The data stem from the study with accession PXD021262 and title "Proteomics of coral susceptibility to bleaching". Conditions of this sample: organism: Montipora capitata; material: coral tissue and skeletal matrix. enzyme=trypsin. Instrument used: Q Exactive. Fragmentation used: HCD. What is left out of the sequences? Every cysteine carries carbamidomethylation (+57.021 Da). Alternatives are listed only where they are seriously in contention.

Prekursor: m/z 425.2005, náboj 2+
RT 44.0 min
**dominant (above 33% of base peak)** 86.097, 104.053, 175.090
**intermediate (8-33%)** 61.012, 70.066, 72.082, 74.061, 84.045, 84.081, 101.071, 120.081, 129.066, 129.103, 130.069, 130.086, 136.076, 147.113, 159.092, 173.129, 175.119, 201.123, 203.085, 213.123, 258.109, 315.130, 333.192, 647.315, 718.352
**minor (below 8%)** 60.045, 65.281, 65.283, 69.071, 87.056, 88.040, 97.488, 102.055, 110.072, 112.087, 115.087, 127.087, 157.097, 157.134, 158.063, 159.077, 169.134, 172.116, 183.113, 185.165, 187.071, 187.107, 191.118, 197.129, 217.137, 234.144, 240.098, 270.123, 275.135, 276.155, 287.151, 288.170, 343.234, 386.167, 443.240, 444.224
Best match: MAADQWK
Probability correct: 60%
Neutral mass: 848.386 Da
Peaks accounted for: imm Q-NH3 at 84.05; imm K-NH3 at 84.08; imm D at 88.04; imm Q at 101.07; imm M at 104.05; y1-H2O at 129.10; y1-NH3 at 130.09; y1 at 147.11; imm W at 159.09; a2 at 175.09; b2 at 203.09; internal-AAD at 258.11; internal-ADQ at 315.13; y2 at 333.19; internal-AADQ at 386.17; y3-H2O at 443.24; y3-NH3 at 444.22; y5 at 647.32; y6 at 718.35